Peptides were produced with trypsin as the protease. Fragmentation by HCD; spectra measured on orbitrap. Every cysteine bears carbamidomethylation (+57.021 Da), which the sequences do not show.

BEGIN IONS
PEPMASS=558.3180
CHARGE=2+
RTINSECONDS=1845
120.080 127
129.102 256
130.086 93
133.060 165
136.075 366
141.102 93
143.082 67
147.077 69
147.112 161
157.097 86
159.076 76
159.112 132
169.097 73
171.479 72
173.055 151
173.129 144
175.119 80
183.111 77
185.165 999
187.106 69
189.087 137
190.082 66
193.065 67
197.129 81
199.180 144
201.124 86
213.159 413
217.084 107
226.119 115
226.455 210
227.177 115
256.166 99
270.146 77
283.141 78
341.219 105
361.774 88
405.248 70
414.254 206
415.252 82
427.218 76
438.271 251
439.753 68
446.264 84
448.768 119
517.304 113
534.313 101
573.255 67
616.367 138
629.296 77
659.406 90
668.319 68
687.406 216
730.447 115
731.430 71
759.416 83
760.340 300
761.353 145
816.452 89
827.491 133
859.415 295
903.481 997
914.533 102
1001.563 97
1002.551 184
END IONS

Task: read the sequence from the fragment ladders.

The neutral mass is 1114.621 Da for the 2+ precursor at m/z 558.3180.

y series | from C-terminus | start H2O + H+ (19.018):
y1 147.112: +128.094 = K
y? 446.264: +299.152 = perhaps L/I + W (order unknown)
y? 517.304: +71.040 = A
y? 616.367: +99.063 = V
y? 687.406: +71.039 = A
y? 816.452: +129.046 = E
y? 903.481: +87.029 = S
y? 1002.551: +99.070 = V
Interval from the last y ion to the full peptide (MH+): 113.08 = L/I

From these steps alone: LVSEAVA[299.152 Da]K. L = Leu or Ile.

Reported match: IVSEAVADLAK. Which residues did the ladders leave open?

299.152 Da is DLA, whose residues add up to 299.148.
Whole peptide: calculated 1114.623 Da, measured 1114.621.

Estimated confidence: near certain
What each peak is: [(147.112, "y1"), (446.264, "y4"), (517.304, "y5"), (616.367, "y6"), (687.406, "y7"), (816.452, "y8"), (903.481, "y9"), (1002.551, "y10"), (213.159, "b2"), (129.102, "y1-18"), (130.086, "y1-17"), (201.124, "y2-17"), (185.165, "a2")]